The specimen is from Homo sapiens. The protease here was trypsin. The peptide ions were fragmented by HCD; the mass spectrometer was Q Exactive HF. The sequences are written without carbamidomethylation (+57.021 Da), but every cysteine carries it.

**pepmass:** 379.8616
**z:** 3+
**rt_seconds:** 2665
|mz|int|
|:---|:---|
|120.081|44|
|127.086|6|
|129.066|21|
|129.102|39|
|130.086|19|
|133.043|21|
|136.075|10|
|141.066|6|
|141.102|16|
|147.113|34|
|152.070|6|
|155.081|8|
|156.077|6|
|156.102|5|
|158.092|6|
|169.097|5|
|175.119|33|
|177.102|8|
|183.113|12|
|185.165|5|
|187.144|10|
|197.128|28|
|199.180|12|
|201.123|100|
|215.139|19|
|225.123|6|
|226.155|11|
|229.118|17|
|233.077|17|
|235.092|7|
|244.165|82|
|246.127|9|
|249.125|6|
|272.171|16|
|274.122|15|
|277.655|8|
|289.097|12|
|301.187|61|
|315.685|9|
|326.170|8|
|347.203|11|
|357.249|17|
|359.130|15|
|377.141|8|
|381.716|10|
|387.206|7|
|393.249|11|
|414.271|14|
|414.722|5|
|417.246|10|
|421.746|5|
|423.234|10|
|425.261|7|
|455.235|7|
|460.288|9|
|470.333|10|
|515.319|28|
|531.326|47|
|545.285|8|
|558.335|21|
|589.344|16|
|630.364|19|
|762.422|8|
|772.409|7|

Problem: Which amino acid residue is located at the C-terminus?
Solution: Residue: arginine (R).

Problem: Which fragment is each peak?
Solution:
mz,ion
175.119,y1
272.171,y2
558.335,y5
762.422,y7
381.716,y7 2+
455.235,y8 2+
229.118,b2
158.092,y1-NH3
423.234,y8-CH4SO 2+
201.123,a2
120.081,imm. F

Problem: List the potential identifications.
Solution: {"DLM[+15.9949]GFGTKPR": "99%"}
Looks chimeric with: GACLLPK (2+), giving b2 129.066, y1 147.113, y2 244.165, b3 289.097, y3 357.249, y4 470.333, y5 630.364